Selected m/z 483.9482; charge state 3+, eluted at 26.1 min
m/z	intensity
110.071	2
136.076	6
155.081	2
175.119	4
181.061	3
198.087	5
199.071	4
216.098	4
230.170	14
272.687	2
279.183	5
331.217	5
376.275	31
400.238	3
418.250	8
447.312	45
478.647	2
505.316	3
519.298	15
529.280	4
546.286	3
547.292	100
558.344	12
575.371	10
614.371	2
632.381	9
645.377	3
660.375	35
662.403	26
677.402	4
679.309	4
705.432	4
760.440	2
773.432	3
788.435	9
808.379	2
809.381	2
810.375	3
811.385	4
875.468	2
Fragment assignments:
y1	376.275
y2	447.312
y3	575.371
y4	662.403
b1	331.217
b2	418.250
b3	547.292
b4	660.375
b5	788.435
b6	875.468
y3-NH3	558.344
y4-NH3	645.377
y5-NH3	773.432
b2-H2O	400.238
b3-H2O	529.280
a3	519.298
a4	632.381
a5	760.440
int. QS-H2O	198.087
int. QS	216.098
tag ion	230.170
Proposed sequence: (+229.16)-TSEIQSQAK(+229.16) - 0.99
Modifications: a TMT 6/10/11-plex tag on the N-terminus and a TMT 6/10/11-plex tag on K9
Molecular formula: C56[13C]8H110N14[15N]2O21
Calculated mass: 1448.8241 Da
From protein: Apolipoprotein A-II (Apoa2, P09813)
Protein's organism: Mus musculus
Neutral mass: 1448.823 Da
Order not fixed by the main ion series: none

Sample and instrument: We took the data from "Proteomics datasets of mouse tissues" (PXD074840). Sampled organism(s): Mus musculus. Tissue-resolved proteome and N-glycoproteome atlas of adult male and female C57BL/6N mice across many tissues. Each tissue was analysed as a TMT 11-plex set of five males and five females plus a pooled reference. Recorded for this sample: strain: C57BL/6N; sex: male and female mixed in TMT set. Protein digestion was performed with trypsin. The instrument was Orbitrap Exploris 240, and the fragmentation method was HCD.